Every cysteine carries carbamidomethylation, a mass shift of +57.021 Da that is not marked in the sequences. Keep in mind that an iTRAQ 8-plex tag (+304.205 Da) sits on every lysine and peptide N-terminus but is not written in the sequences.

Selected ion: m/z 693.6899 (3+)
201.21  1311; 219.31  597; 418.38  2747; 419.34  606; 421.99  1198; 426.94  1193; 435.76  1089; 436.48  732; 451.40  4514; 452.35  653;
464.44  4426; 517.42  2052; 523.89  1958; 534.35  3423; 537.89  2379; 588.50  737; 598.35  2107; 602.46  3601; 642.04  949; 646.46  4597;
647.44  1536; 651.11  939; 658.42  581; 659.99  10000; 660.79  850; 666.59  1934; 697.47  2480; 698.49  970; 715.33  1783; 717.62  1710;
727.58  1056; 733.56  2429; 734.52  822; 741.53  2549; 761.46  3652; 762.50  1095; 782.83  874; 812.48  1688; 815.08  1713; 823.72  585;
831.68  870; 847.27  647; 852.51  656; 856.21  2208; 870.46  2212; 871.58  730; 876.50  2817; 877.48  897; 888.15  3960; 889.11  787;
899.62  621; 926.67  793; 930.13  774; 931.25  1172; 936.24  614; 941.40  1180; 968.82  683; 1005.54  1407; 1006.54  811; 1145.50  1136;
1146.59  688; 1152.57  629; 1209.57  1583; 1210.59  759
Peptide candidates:
1. LVESHGFEDYM[Oxidation]K, 99%
Modified residues: oxidation on M11
Calculated mass: 2078.0604 Da
Bonds covered: 11 of 11
Measured neutral mass: 2078.048 Da
Labelled peaks:
201.21  1311 = ?; 219.31  597 = ?; 418.38  2747 = b1; 419.34  606 = b1 13C; 421.99  1198 = ?; 426.94  1193 = ?; 435.76  1089 = b5 2+; 436.48  732 = ?; 451.40  4514 = y1; 452.35  653 = y1 13C;
464.44  4426 = b6 2+; 517.42  2052 = b2; 523.89  1958 = ?; 534.35  3423 = ?; 537.89  2379 = b7 2+; 588.50  737 = ?; 598.35  2107 = y2; 602.46  3601 = b8 2+; 642.04  949 = ?; 646.46  4597 = b3;
647.44  1536 = b3 13C; 651.11  939 = b9-H2O 2+; 658.42  581 = ?; 659.99  10000 = b9 2+; 660.79  850 = ?; 666.59  1934 = ?; 697.47  2480 = ?; 698.49  970 = ?; 715.33  1783 = ?; 717.62  1710 = y9 2+;
727.58  1056 = ?; 733.56  2429 = b4; 734.52  822 = b4 13C; 741.53  2549 = b10 2+; 761.46  3652 = y3; 762.50  1095 = y3 13C; 782.83  874 = ?; 812.48  1688 = ?; 815.08  1713 = b11 2+; 823.72  585 = ?;
831.68  870 = y11 2+; 847.27  647 = ?; 852.51  656 = b5-H2O; 856.21  2208 = ?; 870.46  2212 = b5; 871.58  730 = b5 13C; 876.50  2817 = y4; 877.48  897 = y4 13C; 888.15  3960 = ?; 889.11  787 = ?;
899.62  621 = ?; 926.67  793 = ?; 930.13  774 = ?; 931.25  1172 = ?; 936.24  614 = ?; 941.40  1180 = ?; 968.82  683 = ?; 1005.54  1407 = y5; 1006.54  811 = y5 13C; 1145.50  1136 = ?;
1146.59  688 = ?; 1152.57  629 = y6; 1209.57  1583 = y7; 1210.59  759 = y7 13C

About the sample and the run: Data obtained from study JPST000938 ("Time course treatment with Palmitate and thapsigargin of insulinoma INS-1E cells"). The material is from Rattus rattus. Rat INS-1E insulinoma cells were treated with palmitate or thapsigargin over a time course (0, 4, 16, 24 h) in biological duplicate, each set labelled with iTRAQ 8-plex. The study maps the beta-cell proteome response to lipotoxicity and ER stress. Experimental condition: material: INS-1E insulinoma cells; strain: INS-1E. Enzyme used for proteolysis: trypsin. Recorded with CID fragmentation (instrument: LTQ Orbitrap Velos). MS2 resolution: low (0.5 m/z tolerance).